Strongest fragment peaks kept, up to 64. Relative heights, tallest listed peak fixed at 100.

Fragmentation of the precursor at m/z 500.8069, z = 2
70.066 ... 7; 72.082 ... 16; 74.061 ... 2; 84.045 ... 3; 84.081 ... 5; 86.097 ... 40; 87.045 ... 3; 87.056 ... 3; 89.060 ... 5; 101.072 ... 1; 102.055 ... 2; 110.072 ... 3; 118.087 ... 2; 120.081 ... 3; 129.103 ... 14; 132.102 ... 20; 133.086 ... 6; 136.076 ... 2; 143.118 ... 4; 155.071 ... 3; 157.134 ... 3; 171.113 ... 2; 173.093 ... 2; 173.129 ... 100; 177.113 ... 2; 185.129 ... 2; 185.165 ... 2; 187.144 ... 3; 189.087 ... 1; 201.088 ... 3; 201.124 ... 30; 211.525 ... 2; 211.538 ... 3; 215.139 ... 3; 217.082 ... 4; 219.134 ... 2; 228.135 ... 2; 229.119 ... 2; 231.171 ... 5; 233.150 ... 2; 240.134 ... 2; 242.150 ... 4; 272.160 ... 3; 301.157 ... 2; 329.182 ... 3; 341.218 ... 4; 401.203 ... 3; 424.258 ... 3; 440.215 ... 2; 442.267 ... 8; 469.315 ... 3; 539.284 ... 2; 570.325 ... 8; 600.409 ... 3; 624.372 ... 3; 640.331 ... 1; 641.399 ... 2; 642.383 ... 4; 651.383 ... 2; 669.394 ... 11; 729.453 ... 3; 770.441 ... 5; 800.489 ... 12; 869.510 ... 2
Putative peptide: TVAELKQLV - likely, 65%; or SLAEKIQVL - long shot, 20%
Observed mass: 999.599 Da
Interpreted peaks (top candidate):
118.087	y1 +V
231.171	y2 +L
600.409	y5 +LKQ
729.453	y6 +E
800.489	y7 +A
201.124	b2 +TV
272.160	b3 +A
401.203	b4 +E
642.383	b6 +LK
770.441	b7 +Q
442.267	b8(2+) +L
341.218	y3-18
469.315	y4-18
624.372	b6-18
74.061	a1
173.129	a2
143.118	VA-28 internal
171.113	VA internal
173.093	AE-28 internal
201.088	AE internal
242.150	QL internal
72.082	imm. V
84.045	imm. E-18
84.081	imm. K-17
86.097	imm. L/I
101.072	imm. Q
102.055	imm. E

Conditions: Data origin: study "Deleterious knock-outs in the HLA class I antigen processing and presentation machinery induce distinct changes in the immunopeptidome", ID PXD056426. The specimen is from Homo sapiens. Sample conditions: strain: HAP1; material: cultured cells; extract: HLA class I immunopeptides (W6/32 immunoprecipitation). The spectra come from peptides that were not subjected to protease digestion. These are HCD spectra acquired on Q Exactive HF.